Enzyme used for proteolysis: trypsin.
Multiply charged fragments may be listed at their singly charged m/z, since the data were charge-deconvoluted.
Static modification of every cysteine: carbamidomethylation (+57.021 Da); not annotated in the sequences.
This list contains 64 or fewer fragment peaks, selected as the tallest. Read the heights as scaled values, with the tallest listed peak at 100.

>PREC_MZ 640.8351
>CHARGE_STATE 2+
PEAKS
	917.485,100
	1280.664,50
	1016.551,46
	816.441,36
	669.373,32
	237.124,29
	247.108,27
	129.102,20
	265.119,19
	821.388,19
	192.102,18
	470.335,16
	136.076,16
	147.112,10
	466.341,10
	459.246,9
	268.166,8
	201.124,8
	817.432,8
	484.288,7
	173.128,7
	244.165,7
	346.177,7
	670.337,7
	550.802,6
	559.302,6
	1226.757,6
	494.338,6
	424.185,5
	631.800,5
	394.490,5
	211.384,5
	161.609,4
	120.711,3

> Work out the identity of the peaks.
y1 +K 147.112
y4 +HSI 484.288
y6 +GQ 669.373
y7 +F 816.441
y8 +T 917.485
y8++ 459.246
y9 +V 1016.551
y10++ +T 559.302
b2 +YT 265.119
y1-H2O 129.102
b2-H2O 247.108
b3-H2O 346.177
a2 237.124
prec 1280.664
int TV-CO 173.128
int TV 201.124
imm(Y) 136.076

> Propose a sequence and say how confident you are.
YTVTFGQHSIK [0.99]

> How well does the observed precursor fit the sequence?
Theoretical m/z = 640.8353, thus error = -0.3 ppm.

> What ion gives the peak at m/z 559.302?
That's y10++ at m/z 559.302, in other words the last 10 residues (TVTFGQHSIK), charge 2+.

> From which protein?
SFRICE_003783 (SFRICE_003783, A0A2H1X2Q2, Spodoptera frugiperda), residues 341 to 351; it is shared, with other genes numbering 2.